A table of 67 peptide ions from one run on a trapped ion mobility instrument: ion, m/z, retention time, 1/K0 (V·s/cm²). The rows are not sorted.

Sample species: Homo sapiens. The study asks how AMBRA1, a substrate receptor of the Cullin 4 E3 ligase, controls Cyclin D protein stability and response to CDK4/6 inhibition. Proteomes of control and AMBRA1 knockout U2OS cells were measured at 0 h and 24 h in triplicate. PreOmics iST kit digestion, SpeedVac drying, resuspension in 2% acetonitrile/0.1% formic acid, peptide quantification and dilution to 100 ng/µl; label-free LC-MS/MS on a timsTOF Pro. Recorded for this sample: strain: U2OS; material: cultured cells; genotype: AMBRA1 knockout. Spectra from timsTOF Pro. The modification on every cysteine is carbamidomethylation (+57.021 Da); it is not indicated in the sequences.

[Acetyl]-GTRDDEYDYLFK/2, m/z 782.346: 21.4 min, 1/K0 1.033
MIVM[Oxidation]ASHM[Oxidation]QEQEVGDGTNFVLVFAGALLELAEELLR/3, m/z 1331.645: 47.3 min, 1/K0 1.250
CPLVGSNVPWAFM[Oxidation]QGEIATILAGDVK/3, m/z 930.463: 37.7 min, 1/K0 1.132
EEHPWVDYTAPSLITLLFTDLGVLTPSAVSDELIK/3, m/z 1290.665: 47.0 min, 1/K0 1.209
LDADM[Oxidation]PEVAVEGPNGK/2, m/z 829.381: 14.1 min, 1/K0 1.030
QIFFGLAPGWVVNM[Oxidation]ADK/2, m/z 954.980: 32.7 min, 1/K0 1.165
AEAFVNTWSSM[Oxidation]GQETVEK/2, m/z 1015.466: 18.5 min, 1/K0 1.166
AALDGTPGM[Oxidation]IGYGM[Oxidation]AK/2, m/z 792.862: 14.8 min, 1/K0 1.032
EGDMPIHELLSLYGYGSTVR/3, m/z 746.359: 31.9 min, 1/K0 0.998
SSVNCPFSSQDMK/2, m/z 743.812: 12.9 min, 1/K0 1.006
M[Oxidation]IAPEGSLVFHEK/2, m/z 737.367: 16.5 min, 1/K0 1.068
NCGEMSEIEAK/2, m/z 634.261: 9.5 min, 1/K0 0.923
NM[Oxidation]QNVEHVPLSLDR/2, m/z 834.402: 15.5 min, 1/K0 1.073
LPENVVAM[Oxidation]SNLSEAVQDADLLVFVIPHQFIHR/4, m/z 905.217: 41.8 min, 1/K0 1.083
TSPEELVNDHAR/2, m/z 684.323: 11.4 min, 1/K0 0.975
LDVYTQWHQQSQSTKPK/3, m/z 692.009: 13.2 min, 1/K0 0.927
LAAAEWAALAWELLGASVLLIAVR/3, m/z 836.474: 47.3 min, 1/K0 1.090
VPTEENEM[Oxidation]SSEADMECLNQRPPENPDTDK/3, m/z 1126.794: 15.3 min, 1/K0 1.064
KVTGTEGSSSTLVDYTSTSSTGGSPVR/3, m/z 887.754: 38.6 min, 1/K0 1.085
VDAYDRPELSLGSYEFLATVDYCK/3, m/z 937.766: 30.1 min, 1/K0 1.021
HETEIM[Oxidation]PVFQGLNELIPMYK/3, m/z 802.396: 32.5 min, 1/K0 0.963
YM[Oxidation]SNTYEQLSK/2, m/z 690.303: 9.6 min, 1/K0 0.978
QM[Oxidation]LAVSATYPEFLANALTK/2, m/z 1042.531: 31.2 min, 1/K0 1.237
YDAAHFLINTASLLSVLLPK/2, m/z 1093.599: 46.7 min, 1/K0 1.245
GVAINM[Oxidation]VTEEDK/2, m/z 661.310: 11.2 min, 1/K0 0.949
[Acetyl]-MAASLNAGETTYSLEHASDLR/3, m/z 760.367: 23.7 min, 1/K0 0.989
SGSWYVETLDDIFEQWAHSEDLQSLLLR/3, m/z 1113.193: 46.8 min, 1/K0 1.149
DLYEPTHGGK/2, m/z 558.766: 5.6 min, 1/K0 0.883
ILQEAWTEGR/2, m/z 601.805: 15.2 min, 1/K0 0.912
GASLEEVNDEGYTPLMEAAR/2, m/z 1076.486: 22.7 min, 1/K0 1.228
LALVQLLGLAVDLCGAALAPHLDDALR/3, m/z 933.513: 46.9 min, 1/K0 1.058
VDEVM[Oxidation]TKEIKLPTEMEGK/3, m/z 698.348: 34.1 min, 1/K0 0.875
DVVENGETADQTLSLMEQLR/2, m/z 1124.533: 28.3 min, 1/K0 1.224
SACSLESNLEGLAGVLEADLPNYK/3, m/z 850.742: 38.4 min, 1/K0 1.093
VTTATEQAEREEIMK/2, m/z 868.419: 11.0 min, 1/K0 1.144
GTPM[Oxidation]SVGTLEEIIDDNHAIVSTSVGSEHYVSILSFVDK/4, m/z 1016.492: 36.3 min, 1/K0 1.176
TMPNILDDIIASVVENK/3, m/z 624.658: 43.3 min, 1/K0 0.896
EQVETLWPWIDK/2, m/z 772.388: 28.7 min, 1/K0 1.028
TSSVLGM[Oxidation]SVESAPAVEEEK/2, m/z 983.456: 17.0 min, 1/K0 1.141
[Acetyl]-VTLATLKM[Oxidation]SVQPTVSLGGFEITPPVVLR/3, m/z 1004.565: 35.8 min, 1/K0 1.220
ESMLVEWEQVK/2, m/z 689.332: 22.9 min, 1/K0 0.989
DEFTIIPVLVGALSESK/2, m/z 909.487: 40.3 min, 1/K0 1.118
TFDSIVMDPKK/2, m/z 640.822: 15.3 min, 1/K0 0.966
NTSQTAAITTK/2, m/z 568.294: 3.1 min, 1/K0 0.898
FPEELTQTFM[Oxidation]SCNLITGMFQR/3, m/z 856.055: 34.7 min, 1/K0 1.054
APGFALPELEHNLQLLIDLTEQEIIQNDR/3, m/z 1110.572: 46.9 min, 1/K0 1.140
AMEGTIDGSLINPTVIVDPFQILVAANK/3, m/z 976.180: 42.9 min, 1/K0 1.072
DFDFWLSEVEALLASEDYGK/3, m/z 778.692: 46.7 min, 1/K0 1.006
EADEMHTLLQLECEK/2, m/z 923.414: 21.8 min, 1/K0 1.139
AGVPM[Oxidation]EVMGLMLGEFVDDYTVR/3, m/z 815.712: 40.5 min, 1/K0 1.062
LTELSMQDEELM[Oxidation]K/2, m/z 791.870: 17.0 min, 1/K0 1.041
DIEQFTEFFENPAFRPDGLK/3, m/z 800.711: 34.6 min, 1/K0 0.961
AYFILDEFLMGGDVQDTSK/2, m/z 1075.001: 36.3 min, 1/K0 1.230
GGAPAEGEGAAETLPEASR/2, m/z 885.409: 12.5 min, 1/K0 1.065
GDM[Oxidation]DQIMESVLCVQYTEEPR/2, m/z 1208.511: 26.7 min, 1/K0 1.267
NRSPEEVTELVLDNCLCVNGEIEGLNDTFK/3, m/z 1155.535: 32.5 min, 1/K0 1.101
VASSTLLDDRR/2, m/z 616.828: 9.1 min, 1/K0 0.972
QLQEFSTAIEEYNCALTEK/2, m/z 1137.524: 26.5 min, 1/K0 1.224
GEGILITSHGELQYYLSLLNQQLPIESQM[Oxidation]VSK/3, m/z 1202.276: 37.9 min, 1/K0 1.152
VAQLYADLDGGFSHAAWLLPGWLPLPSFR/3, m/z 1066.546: 42.7 min, 1/K0 1.083
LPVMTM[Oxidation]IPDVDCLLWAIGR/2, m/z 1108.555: 40.8 min, 1/K0 1.248
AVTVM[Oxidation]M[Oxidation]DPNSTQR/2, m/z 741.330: 6.1 min, 1/K0 0.988
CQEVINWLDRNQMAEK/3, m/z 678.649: 23.8 min, 1/K0 0.878
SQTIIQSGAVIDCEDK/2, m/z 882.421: 16.5 min, 1/K0 1.093
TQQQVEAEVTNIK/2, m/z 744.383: 13.7 min, 1/K0 1.021
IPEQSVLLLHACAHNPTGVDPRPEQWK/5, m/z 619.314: 21.5 min, 1/K0 0.963
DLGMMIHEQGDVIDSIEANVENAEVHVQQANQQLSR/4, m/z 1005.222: 37.3 min, 1/K0 1.163